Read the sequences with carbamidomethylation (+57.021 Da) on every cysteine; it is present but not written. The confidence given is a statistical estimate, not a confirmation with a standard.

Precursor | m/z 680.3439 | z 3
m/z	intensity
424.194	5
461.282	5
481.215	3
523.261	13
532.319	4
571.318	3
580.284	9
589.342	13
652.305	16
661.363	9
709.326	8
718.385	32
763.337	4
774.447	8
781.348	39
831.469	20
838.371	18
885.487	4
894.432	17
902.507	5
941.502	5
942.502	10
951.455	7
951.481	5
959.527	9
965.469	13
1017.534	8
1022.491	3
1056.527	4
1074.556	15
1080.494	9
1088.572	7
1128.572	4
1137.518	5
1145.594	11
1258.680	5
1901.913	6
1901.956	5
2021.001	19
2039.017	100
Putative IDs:
* HGVGRCGQVWALGLRCGR 0.90
Molecular formula: C85H139N33O22S2; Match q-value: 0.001; Species: Mus musculus; Observed mass: 2038.010 Da
Peak labels: y5 = 661.363 | y6 = 718.385 | y7 = 831.469 | y8 = 902.507 | y9 = 1088.572 | y17 = 1901.956 | y17²⁺ = 951.481 | b9 = 951.455 | b10 = 1137.518 | y8-NH3 = 885.487 | prec = 2039.017

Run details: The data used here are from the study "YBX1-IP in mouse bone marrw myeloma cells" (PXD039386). The sample derives from Mus musculus. Proteolysis was carried out with trypsin. MS/MS on Q Exactive HF, fragmentation by CID.